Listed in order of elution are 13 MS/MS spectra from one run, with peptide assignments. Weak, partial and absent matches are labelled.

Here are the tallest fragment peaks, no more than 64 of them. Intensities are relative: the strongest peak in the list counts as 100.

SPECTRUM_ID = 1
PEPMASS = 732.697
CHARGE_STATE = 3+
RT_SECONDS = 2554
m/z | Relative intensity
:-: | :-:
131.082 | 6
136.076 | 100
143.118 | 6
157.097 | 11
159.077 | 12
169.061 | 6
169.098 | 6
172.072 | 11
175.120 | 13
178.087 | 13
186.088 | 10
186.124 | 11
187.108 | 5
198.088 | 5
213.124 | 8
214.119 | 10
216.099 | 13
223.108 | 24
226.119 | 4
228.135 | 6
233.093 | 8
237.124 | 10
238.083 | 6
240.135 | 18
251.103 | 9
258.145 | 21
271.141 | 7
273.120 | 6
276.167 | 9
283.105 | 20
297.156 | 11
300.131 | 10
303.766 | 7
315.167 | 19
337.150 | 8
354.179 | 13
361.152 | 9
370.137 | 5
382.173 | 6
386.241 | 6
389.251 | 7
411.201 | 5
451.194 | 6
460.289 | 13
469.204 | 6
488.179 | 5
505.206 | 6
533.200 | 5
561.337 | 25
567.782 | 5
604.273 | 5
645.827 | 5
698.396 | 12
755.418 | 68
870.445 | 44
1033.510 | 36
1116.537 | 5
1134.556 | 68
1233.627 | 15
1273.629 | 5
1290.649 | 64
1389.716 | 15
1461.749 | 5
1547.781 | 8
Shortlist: no peptide assigned

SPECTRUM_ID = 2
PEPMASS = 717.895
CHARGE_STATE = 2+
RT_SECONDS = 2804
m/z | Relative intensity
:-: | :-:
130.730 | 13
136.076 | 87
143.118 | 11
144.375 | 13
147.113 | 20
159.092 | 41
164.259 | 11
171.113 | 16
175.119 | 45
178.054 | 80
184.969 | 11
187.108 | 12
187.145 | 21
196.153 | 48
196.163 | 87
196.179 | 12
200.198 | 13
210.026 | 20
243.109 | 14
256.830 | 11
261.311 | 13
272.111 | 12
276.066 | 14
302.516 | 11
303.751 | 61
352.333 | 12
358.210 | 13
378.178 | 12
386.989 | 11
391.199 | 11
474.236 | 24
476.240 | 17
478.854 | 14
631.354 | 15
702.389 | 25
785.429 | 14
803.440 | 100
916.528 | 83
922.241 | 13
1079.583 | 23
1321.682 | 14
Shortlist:
1. LGANYLTATQNLR (0.99)
PTMs: none
Monoisotopic mass: 1433.7627 Da
Labelled peaks: 803.440 = y7, 136.076 = imm(Y), 916.528 = y8, 175.119 = y1, 702.389 = y6, 1079.583 = y9, 171.113 = b2, 631.354 = y5, 243.109 = internal GAN, 1321.682 = y12, 785.429 = y7-18, 143.118 = a2, 391.199 = internal NYL

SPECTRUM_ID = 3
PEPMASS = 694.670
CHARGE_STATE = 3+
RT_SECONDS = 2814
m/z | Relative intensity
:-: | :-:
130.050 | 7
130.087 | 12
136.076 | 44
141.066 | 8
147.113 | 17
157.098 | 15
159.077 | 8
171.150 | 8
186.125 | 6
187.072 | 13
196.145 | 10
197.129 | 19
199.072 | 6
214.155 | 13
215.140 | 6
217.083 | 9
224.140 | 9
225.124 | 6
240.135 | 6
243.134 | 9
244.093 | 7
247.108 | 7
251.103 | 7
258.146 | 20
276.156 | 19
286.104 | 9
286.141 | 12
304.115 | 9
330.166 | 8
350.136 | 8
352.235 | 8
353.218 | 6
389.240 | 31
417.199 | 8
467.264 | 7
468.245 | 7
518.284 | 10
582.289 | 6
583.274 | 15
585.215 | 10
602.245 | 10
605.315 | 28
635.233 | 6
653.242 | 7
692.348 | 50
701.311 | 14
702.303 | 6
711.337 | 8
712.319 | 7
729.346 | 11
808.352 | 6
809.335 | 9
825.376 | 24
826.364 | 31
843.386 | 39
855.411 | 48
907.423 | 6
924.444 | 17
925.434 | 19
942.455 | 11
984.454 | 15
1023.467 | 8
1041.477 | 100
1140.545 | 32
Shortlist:
1. QLKDN(+0.98)ENVVGEYSSELEK (0.90)
2. Q(+0.98)LKDNENVVGEYSSELEK (0.05)
The fragments leave the site open.
PTMs: deamidation on N5
Monoisotopic mass: 2080.9801 Da
Labelled peaks for the leading candidate: 1041.477 = y9, 692.348 = y6, 855.411 = y7, 136.076 = imm(Y), 843.386 = b7, 1140.545 = y10, 826.364 = b7-17, 389.240 = y3, 605.315 = y5, 825.376 = b7-18, 258.146 = y2-18, 276.156 = y2, 925.434 = b8-17, 924.444 = b8-18, 147.113 = y1, 583.274 = b5-17, 984.454 = y8, 157.098 = internal VG, 214.155 = a2, 187.072 = internal GE, 130.087 = y1-17, 286.141 = internal VGE, 729.346 = b6, 942.455 = b8, 518.284 = y4, 286.104 = internal SSE-18, 304.115 = internal SSE, 243.134 = internal EL, 224.140 = b2-18, 217.083 = internal SE, 352.235 = b3-18, 350.136 = internal GEY, 1023.467 = y9-18, 417.199 = internal SSEL, 159.077 = internal GE-28, 711.337 = b6-18, 330.166 = internal SEL, 712.319 = b6-17, 468.245 = b4-17, 251.103 = internal YS, 467.264 = b4-18, 244.093 = internal EN, 225.124 = b2-17, 582.289 = b5-18, 215.140 = internal EL-28, 199.072 = internal SE-18, 353.218 = b3-17

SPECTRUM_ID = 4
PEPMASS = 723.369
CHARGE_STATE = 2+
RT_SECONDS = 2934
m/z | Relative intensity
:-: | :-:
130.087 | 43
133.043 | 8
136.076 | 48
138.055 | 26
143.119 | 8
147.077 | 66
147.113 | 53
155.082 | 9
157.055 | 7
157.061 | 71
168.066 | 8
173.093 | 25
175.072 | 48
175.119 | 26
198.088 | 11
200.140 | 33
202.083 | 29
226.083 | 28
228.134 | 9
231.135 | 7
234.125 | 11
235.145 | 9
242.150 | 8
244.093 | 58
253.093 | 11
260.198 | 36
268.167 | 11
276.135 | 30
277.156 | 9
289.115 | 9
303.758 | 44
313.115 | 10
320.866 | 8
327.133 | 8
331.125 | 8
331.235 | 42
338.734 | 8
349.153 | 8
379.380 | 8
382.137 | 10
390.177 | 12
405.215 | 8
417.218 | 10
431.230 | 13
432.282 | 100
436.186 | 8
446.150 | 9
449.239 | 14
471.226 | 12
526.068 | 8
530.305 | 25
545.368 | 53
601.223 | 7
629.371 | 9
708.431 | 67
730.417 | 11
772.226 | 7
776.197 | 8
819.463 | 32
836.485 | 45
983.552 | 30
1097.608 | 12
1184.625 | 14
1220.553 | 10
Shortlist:
1. SSSSNFQYITALK (0.99)
PTMs: none
Monoisotopic mass: 1444.7198 Da
Labelled peaks: 432.282 = y4, 157.061 = b2-18, 708.431 = y6, 147.077 = a2, 244.093 = b3-18, 545.368 = y5, 147.113 = y1, 136.076 = imm(Y), 175.072 = b2, 836.485 = y7, 130.087 = y1-17, 331.235 = y3, 260.198 = y2, 819.463 = y7-17, 983.552 = y8, 276.135 = internal FQ, 202.083 = internal SN, 173.093 = internal TA, 1184.625 = y10, 449.239 = internal YITA, 390.177 = internal NFQ, 1097.608 = y9, 277.156 = internal YI, 289.115 = internal SSN, 446.150 = b5-17, 155.082 = internal TA-18, 405.215 = internal QYI, 331.125 = b4-18, 436.186 = internal SSNF, 349.153 = internal SNF

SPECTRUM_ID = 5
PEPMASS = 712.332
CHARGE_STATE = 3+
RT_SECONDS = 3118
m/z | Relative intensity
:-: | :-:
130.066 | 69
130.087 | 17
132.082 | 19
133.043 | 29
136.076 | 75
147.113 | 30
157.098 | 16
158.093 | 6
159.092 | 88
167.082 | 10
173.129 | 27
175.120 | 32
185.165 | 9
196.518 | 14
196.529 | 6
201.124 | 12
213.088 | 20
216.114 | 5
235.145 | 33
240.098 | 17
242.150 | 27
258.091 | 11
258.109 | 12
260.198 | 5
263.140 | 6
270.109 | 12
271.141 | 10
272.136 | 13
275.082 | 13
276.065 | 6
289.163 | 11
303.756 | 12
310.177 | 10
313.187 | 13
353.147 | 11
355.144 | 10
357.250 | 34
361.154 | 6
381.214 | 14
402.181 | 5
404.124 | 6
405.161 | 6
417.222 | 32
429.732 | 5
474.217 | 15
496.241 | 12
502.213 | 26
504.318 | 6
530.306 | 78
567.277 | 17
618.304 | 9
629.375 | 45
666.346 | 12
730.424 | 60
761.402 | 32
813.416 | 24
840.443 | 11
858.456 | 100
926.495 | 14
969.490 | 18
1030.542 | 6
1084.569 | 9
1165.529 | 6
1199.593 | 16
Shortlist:
1. GVNC(+57.02)ETSC(+57.02)LQQPPC(+57.02)FPLK (0.90)
PTMs: carbamidomethylation on C4, carbamidomethylation on C8 and carbamidomethylation on C14
Monoisotopic mass: 2133.9646 Da
Labelled peaks: 858.456 = y7, 357.250 = y3, 761.402 = y6, 147.113 = y1, 133.043 = imm(C(cam)), 502.213 = internal PPC(+57.02)F, 969.490 = y8-17, 130.087 = y1-17, 157.098 = b2, 271.141 = b3, 355.144 = internal PPC(+57.02), 404.124 = internal NC(+57.02)E, 405.161 = internal PC(+57.02)F, 504.318 = y4, 361.154 = internal SC(+57.02)L, 402.181 = internal C(+57.02)LQ, 429.732 = y7^2, 260.198 = y2

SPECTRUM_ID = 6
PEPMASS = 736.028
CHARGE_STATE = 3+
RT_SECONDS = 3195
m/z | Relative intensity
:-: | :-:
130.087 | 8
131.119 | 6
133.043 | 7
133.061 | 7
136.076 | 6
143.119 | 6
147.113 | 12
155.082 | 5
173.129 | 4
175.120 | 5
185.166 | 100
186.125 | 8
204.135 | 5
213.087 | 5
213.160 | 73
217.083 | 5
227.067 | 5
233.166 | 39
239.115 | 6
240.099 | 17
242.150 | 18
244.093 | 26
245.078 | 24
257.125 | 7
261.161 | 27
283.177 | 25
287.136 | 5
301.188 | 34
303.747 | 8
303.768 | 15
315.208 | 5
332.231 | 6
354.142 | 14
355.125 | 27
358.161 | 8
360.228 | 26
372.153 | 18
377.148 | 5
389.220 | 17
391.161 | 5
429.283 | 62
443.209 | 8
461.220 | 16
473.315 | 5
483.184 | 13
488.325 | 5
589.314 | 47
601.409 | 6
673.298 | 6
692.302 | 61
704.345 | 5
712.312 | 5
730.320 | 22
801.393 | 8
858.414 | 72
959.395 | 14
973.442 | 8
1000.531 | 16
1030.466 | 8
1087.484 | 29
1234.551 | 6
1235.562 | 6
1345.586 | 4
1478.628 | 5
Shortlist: no reliable match

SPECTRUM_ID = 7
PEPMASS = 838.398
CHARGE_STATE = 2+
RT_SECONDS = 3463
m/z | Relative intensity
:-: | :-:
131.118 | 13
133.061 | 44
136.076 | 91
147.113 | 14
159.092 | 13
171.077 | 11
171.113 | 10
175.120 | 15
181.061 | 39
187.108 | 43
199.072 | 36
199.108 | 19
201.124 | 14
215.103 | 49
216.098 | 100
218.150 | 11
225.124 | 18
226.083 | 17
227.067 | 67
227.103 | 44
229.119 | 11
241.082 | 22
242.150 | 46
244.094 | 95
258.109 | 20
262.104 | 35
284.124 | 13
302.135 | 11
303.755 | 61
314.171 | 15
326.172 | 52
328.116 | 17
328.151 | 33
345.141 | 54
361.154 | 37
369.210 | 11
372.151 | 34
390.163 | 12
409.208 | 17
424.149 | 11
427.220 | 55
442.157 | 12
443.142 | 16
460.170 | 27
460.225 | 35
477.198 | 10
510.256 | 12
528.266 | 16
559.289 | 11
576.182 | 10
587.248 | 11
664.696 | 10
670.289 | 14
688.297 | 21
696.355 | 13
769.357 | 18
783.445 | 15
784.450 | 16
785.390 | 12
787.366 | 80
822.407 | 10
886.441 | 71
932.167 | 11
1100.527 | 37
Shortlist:
1. TPEVTC(+57.02)VVVDVSQEN (0.99)
PTMs: carbamidomethylation on C6
Monoisotopic mass: 1674.7771 Da
Labelled peaks: 244.094 = y2-18, 787.366 = b7, 886.441 = b8, 427.220 = b4, 345.141 = internal SQE, 326.172 = internal PEV, 133.061 = y1, 1100.527 = b10, 361.154 = internal VTC(+57.02), 460.225 = internal VTC(+57.02)V, 262.104 = y2, 372.151 = y3-18, 328.151 = b3, 460.170 = y4-17, 688.297 = b6, 199.108 = b2, 769.357 = b7-18, 409.208 = b4-18, 528.266 = b5, 314.171 = internal VVD, 670.289 = b6-18, 284.124 = internal DVS-18, 390.163 = y3, 510.256 = b5-18, 587.248 = internal PEVTC(+57.02), 302.135 = internal DVS, 171.113 = a2, 477.198 = y4

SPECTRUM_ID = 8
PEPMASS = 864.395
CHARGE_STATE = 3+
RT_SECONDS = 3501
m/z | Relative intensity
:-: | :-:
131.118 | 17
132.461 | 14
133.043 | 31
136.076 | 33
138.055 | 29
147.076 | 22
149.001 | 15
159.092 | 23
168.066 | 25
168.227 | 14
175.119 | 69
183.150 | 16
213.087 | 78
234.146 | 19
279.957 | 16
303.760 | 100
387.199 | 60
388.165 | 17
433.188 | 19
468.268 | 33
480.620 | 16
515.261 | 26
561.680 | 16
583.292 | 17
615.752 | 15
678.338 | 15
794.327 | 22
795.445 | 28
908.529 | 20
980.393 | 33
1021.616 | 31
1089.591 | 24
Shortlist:
1. GSQTC(+57.02)EAGEMC(+57.02)QETLLLVDVGHR as its M+1 isotope (0.60)
2. GSQ(+0.98)TC(+57.02)EAGEMC(+57.02)QETLLLVDVGHR (0.15)
3. GSQTC(+57.02)EAGEMC(+57.02)Q(+0.98)ETLLLVDVGHR (0.15)
Either deamidation, or the instrument picked a heavier isotope.
Labelled peaks for the leading candidate: 175.119 = y1, 468.268 = y4, 133.043 = imm(C(cam)), 1021.616 = y9, 795.445 = y7, 908.529 = y8, 583.292 = y5

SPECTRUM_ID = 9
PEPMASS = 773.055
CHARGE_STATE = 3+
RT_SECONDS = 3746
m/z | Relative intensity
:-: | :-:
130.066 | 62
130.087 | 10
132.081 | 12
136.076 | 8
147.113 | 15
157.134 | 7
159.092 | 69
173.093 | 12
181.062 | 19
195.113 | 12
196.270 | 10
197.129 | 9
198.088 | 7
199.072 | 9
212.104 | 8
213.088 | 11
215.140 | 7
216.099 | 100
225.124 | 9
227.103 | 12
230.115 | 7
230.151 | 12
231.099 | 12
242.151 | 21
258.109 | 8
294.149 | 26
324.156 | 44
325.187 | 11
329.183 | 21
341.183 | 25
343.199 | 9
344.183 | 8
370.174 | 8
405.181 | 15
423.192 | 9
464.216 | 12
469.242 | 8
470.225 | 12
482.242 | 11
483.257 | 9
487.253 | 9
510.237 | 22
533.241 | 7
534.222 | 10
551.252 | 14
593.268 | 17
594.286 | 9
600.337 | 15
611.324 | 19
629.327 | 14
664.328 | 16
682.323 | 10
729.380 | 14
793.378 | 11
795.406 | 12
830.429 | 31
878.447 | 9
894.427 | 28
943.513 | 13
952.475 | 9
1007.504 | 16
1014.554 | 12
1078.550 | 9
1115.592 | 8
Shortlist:
1. SQLQTAPPEWTALTEIQQ(+0.98)M(+15.99)K (0.98)
PTMs: deamidation on Q18 and oxidation on M19
Monoisotopic mass: 2316.1308 Da
Labelled peaks: 216.099 = b2, 159.092 = imm(W), 324.156 = y5-17^2, 830.429 = y7-64, 894.427 = y7, 294.149 = y2, 510.237 = internal PPEW, 242.151 = internal QL, 329.183 = b3, 1007.504 = y8, 147.113 = y1, 600.337 = y5-64, 405.181 = y3-18, 629.327 = b6, 729.380 = y6-64, 551.252 = y4, 943.513 = y8-64, 173.093 = internal TA, 230.151 = y2-64, 227.103 = internal PE, 1014.554 = y9-64, 231.099 = internal TE, 195.113 = internal PP, 793.378 = y6, 325.187 = internal LQT-18, 213.088 = internal TE-18, 682.323 = internal PPEWTA, 130.087 = y1-17, 534.222 = y4-17, 1078.550 = y9, 423.192 = y3, 199.072 = b2-17, 487.253 = y4-64, 197.129 = internal LT-18, 952.475 = b9, 343.199 = internal LQT, 212.104 = internal QT-18, 258.109 = internal QQ(+0.98), 1115.592 = y10-64, 344.183 = internal LTE, 533.241 = y4-18, 230.115 = internal QT, 198.088 = b2-18, 215.140 = internal LT

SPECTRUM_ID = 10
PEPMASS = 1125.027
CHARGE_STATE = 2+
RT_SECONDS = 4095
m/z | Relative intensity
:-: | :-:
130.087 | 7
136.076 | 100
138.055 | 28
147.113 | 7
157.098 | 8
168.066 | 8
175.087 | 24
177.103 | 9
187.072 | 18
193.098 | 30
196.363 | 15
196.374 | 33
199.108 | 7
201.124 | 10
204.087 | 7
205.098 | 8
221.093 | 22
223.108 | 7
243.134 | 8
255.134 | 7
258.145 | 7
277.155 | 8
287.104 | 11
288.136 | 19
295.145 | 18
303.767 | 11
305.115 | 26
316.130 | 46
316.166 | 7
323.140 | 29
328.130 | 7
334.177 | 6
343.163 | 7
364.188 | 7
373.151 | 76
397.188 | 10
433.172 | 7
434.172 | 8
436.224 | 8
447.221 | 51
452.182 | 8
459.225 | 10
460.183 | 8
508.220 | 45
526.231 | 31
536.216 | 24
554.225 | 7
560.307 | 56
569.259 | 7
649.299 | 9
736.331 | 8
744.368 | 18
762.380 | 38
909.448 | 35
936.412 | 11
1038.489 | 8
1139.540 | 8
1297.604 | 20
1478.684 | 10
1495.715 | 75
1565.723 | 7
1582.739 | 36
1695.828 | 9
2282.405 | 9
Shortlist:
1. EGFGYLSPTGTTEFW(+15.99)LGNEK (0.90)
PTMs: oxidation on W15
Monoisotopic mass: 2248.0324 Da
Labelled peaks: 136.076 = imm(Y), 373.151 = b4-18, 1495.715 = y13, 560.307 = y5, 447.221 = y4, 316.130 = b3-18, 762.380 = y6, 1582.739 = y14, 909.448 = y7, 526.231 = a5, 193.098 = internal GY-28, 536.216 = b5-18, 221.093 = internal GY, 1297.604 = y11, 744.368 = y6-18, 187.072 = b2, 1478.684 = y13-17, 201.124 = internal LS, 177.103 = internal GF-28, 1695.828 = y15, 736.331 = b7-18, 205.098 = internal GF, 277.155 = internal YL, 1038.489 = y8, 1139.540 = y9, 130.087 = y1-17, 554.225 = b5, 199.108 = internal PT, 147.113 = y1, 316.166 = internal W(+15.99)L, 343.163 = internal SPTG, 1565.723 = y14-17, 258.145 = y2-18, 364.188 = internal YLS, 334.177 = internal GYL

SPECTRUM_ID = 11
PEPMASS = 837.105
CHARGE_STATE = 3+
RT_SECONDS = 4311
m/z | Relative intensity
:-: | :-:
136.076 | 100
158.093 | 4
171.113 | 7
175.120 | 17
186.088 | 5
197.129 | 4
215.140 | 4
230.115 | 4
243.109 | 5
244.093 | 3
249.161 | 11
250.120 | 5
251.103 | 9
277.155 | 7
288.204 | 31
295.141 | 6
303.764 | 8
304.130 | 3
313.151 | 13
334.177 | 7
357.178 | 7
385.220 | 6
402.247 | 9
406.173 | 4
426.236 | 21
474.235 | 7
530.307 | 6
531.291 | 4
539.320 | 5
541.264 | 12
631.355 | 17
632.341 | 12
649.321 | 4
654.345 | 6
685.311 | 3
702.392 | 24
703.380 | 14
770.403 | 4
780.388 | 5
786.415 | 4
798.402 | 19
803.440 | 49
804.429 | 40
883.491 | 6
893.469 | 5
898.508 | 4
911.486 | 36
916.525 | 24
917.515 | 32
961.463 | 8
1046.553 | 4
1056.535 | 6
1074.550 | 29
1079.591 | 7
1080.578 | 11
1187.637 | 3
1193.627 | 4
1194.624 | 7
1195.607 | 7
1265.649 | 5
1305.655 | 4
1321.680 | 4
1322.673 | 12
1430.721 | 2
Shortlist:
1. IPSQIDSGLYLGAN(+0.98)YLTATQNLR (0.98)
PTMs: deamidation on N14
Monoisotopic mass: 2508.2860 Da
Labelled peaks: 136.076 = imm(Y), 803.440 = y7, 911.486 = b9, 288.204 = y2, 1074.550 = b10, 916.525 = y8, 702.392 = y6, 426.236 = b4, 798.402 = b8, 175.120 = y1, 631.355 = y5, 313.151 = internal PSQ, 1322.673 = y12, 541.264 = internal PSQID, 249.161 = internal LY-28, 402.247 = y3, 357.178 = internal QID, 1194.624 = y10, 334.177 = internal GLY, 171.113 = internal GL, 1079.591 = y9, 277.155 = internal LY, 530.307 = y4, 295.141 = internal PSQ-18, 883.491 = a9, 654.345 = b6, 385.220 = y3-17, 1056.535 = b10-18, 539.320 = b5, 780.388 = b8-18, 1265.649 = y11, 893.469 = b9-18, 243.109 = internal QN, 1046.553 = a10, 158.093 = y1-17, 230.115 = internal TQ, 786.415 = y7-17, 770.403 = a8, 215.140 = internal LT, 531.291 = y9-18^2, 898.508 = y8-18, 197.129 = internal LT-18, 1305.655 = y12-17, 244.093 = internal GAN(+0.98), 1187.637 = b11, 1430.721 = b14

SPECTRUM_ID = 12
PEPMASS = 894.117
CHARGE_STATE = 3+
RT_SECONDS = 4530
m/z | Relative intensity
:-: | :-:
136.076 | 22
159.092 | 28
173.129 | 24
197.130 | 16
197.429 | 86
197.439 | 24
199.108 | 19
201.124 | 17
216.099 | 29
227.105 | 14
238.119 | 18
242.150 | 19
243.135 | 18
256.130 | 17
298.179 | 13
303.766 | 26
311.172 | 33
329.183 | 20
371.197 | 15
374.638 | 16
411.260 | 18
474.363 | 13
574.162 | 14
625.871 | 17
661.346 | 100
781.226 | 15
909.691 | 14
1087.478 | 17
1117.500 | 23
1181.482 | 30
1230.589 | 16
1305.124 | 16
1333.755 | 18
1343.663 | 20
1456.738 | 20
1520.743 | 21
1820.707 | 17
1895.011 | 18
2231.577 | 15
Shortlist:
1. ISQLTMMGPTVLLIEM(+15.99)EDWRGDK as its M+1 isotope (0.60)
Labelled peaks: 661.346 = y5, 311.172 = b3-18, 1181.482 = y9, 159.092 = imm(W), 173.129 = a2, 1117.500 = y9-64, 1520.743 = y12, 1456.738 = y12-64, 1343.663 = y11-64, 329.183 = b3, 238.119 = internal GPT-18, 411.260 = internal PTVL, 256.130 = internal GPT, 201.124 = b2, 298.179 = internal PTV

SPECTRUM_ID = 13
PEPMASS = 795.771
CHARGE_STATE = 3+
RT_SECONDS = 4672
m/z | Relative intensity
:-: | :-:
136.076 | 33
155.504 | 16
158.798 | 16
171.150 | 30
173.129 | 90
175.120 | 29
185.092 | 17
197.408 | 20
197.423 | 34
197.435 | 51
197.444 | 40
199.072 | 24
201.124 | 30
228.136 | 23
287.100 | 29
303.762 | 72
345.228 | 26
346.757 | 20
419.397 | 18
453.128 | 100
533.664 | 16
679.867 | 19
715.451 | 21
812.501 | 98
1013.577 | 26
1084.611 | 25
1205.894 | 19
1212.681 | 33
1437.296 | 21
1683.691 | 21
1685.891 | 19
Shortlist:
1. SIDNGVFVQLVQANSPASLVGLR as its M+1 isotope (0.55)
2. SIDN(+0.98)GVFVQLVQANSPASLVGLR (0.30)
Either deamidation, or the instrument picked a heavier isotope.
Labelled peaks for the leading candidate: 812.501 = y8, 173.129 = a2, 1212.681 = y12, 201.124 = b2, 287.100 = internal DNG, 175.120 = y1, 1013.577 = y10, 345.228 = y3, 1084.611 = y11, 715.451 = y7

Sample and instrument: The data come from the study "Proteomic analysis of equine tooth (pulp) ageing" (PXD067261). Taxon: Equus caballus. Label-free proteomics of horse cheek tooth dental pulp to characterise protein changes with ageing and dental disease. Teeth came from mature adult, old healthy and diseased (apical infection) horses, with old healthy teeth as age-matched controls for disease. Recorded for this sample: material: dental pulp of cheek tooth; extract: guanidine hydrochloride extract. Proteins were subjected to digestion with trypsin. Instrument | Q Exactive HF.